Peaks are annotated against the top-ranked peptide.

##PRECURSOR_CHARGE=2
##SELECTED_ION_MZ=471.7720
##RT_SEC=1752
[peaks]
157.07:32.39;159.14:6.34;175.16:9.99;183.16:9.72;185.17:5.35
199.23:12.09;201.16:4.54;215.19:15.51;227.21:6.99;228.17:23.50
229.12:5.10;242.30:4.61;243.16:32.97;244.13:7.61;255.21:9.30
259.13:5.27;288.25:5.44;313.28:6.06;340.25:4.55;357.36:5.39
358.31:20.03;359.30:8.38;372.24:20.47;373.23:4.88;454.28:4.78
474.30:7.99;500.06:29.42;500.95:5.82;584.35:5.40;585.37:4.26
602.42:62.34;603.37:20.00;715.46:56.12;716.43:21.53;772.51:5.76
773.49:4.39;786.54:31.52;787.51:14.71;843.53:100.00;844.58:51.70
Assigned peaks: b2 (157.07), y1 (175.16), b3 (228.17), y2 (288.25), a4 (313.28), y6(2+) (358.31), y3 (359.30), y5 (602.42), y5 13C (603.37), y6 (715.46), y6 13C (716.43), y7 (786.54), y7 13C (787.51), y8 (843.53), y8 13C (844.58)
Proposed sequence: VGALENAIR
Reliability: 99%
Modifications: none | Chemical formula: C40H71N13O13 | Calculated mass: 941.5294 Da | Mass error: +0.0 ppm | Share of listed intensity explained: 67% | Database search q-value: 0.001 | Observed mass: 941.529 Da | Order taken from the database: E5-N6

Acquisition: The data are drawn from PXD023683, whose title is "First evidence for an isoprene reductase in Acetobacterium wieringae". Sample conditions: organism: enrichment culture (Acetobacterium wieringae and Comamonas sp.); material: cells; medium: H2/bicarbonate minimal medium; treatment: isoprene; time: 10 days. The proteins were cleaved with trypsin. Measured on Orbitrap Fusion Lumos (HCD). Fragments were measured at unit resolution, so match them within 0.5 m/z.